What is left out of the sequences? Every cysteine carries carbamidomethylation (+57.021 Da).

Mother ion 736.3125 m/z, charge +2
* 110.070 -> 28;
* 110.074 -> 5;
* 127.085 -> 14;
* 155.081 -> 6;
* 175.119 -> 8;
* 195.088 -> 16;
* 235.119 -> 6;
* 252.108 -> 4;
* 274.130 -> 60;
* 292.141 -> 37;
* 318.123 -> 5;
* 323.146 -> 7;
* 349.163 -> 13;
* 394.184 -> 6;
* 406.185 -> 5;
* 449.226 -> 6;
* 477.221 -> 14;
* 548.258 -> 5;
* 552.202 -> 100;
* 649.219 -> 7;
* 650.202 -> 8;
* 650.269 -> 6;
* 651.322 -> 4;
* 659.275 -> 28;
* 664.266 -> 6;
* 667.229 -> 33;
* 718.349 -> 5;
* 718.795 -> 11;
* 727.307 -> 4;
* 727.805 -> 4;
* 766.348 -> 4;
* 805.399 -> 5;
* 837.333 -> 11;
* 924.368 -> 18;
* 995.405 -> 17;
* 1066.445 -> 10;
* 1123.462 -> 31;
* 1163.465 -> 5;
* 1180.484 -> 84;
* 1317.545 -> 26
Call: GPHGGAASGLN(+0.98)GCCR (99%)
Modifications: deamidation on N11 | Formula: C56H90N22O21S2 | Precursor mass error: +0.8 ppm | Cleavages seen: 10 of 14 | Organism: Homo sapiens
Fragment assignments: y1 = 175.119; y4 = 552.202; y5 = 667.229; y7 = 837.333; y8 = 924.368; y9 = 995.405; y10 = 1066.445; y11 = 1123.462; y12 = 1180.484; y13 = 1317.545; y13(2+) = 659.275; b2 = 155.081; b3 = 292.141; b4 = 349.163; b5 = 406.185; b6 = 477.221; b7 = 548.258; b10 = 805.399; y2-NH3 = 318.123; y5-NH3 = 650.202; y12-NH3 = 1163.465; y13-H2O(2+) = 650.269; b3-H2O = 274.130; a2 = 127.085; a6 = 449.226; precursor-H2O(2+) = 727.307; precursor-NH3(2+) = 727.805; int HG = 195.088; int PH = 235.119; int HGG = 252.108; int HGGA = 323.146; imm(H) = 110.070

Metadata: Species of origin: Homo sapiens. Protease for the digest: trypsin. The fragmentation method was HCD.